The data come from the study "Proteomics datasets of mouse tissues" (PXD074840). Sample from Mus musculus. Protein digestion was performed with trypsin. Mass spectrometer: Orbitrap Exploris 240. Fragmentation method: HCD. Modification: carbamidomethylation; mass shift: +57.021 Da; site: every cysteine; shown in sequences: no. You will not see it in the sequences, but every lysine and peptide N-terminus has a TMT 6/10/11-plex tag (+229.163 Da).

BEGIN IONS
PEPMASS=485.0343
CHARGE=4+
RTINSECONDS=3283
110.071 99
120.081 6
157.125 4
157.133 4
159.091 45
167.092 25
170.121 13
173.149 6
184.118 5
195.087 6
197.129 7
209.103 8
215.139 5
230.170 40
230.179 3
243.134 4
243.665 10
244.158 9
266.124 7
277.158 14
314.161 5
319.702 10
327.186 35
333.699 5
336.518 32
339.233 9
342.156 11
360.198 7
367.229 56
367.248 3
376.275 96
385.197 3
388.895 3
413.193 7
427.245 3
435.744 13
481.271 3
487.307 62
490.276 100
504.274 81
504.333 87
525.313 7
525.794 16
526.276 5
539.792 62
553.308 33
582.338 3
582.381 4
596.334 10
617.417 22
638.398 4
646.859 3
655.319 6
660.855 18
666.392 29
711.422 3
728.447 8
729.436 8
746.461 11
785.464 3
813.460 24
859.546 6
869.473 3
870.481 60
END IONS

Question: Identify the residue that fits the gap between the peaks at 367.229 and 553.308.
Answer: The difference is 186.079, which corresponds to tryptophan (W), residue mass 186.079.

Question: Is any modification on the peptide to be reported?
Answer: No, there is none to report.

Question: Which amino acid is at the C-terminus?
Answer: K (lysine).

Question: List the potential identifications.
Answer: HWLFGHALEIQK
Assignment confidence: 0.99

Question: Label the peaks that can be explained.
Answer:
imm(H)	110.071
imm(F)	120.081
imm(W)	159.091
internal GH-CO	167.092
b1²⁺	184.118
internal GH	195.087
internal HA	209.103
internal LE-CO	215.139
intact tag	230.170
internal LE	243.134
y2-NH3²⁺	244.158
internal GHA	266.124
b2²⁺	277.158
b3²⁺	333.699
b6³⁺	336.518
a1	339.233
internal FGH	342.156
b7³⁺	360.198
b1	367.229
y1	376.275
internal FGHA	413.193
b5²⁺	435.744
y2-NH3	487.307
b6²⁺	504.274
y2	504.333
a2	525.313
b7²⁺	539.792
b2	553.308
b8²⁺	596.334
y3	617.417
a3	638.398
b9²⁺	660.855
b3	666.392
y4-H2O	728.447
y4-NH3	729.436
y4	746.461
a4	785.464
b4	813.460
y5	859.546
b5	870.481

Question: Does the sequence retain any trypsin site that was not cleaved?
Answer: Zero missed sites.

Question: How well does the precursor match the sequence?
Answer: The error is -0.4 ppm, given a calculated m/z of 485.0345.

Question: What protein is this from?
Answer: Cytochrome P450 4B1 (Cyp4b1, Q64462), residues 52 to 63.